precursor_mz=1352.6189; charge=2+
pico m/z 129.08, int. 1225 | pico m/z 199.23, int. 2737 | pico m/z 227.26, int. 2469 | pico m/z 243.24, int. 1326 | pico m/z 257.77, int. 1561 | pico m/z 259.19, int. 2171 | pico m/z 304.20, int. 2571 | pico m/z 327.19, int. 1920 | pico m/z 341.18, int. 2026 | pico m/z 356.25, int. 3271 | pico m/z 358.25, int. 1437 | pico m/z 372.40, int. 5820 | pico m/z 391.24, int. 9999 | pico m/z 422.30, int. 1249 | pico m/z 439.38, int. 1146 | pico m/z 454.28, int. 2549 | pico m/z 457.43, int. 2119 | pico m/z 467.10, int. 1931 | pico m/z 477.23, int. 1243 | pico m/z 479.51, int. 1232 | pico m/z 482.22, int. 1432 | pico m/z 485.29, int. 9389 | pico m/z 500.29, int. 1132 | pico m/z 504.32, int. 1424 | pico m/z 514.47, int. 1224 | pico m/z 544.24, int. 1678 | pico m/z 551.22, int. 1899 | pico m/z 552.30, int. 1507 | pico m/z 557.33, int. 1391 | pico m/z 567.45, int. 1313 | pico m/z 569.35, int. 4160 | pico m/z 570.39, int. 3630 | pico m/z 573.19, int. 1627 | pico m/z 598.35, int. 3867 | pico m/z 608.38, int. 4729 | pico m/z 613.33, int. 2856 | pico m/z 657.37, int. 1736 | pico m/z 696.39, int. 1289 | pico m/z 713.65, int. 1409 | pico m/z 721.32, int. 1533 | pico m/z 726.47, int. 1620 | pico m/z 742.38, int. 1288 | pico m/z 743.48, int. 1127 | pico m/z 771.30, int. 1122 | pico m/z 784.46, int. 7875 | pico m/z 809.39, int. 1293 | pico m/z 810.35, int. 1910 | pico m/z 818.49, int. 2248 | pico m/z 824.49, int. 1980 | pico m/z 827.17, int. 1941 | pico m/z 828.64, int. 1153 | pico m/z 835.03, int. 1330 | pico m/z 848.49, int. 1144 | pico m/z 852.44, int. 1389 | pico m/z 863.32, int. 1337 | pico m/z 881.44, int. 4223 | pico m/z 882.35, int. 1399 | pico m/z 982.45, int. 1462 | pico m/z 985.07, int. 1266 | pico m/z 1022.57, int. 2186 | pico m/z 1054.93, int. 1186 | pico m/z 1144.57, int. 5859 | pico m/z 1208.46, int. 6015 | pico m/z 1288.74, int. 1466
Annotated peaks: 391.24 y3+ +PM(+15.99)K; 551.22 y4+ +C(+57.02); 608.38 y5+ +G; 721.32 y6+ +L; 881.44 y7+ +C(+57.02); 982.45 y8+ +T; 1208.46 y10+ +PE; 227.26 b2+ +LL; 356.25 b3+ +E; 485.29 b4+ +E; 598.35 b5+ +I; 726.47 b6+ +Q; 129.08 y1-H2O+; 863.32 y7-H2O+; 809.39 b7-H2O+; 199.23 a2+; 882.35 y7+ 13C
Leading candidate: LLEEIQTQYTNYPETC(+57.02)LGC(+57.02)PM(+15.99)K
How sure: very strong
Molecular formula: C116H182N28O40S3 | Theoretical neutral mass: 2703.2230 Da | Share of listed intensity explained: 38% | Bonds covered: 12 of 21 | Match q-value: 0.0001 | Taxon: Salmonella phage | Precursor neutral mass: 2703.223 Da

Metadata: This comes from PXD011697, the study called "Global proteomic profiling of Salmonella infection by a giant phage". The origin of the sample is Salmonella phage SPN3US. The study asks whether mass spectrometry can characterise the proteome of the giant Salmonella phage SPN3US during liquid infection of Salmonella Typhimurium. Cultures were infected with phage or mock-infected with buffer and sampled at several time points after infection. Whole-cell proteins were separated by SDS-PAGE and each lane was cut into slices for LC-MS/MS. Experimental condition: material: cells; medium: M9CA medium with glucose. Proteolysis: trypsin. Note that the instrument was Orbitrap Fusion Lumos. Low-resolution MS/MS; allow 0.5 m/z on fragment masses.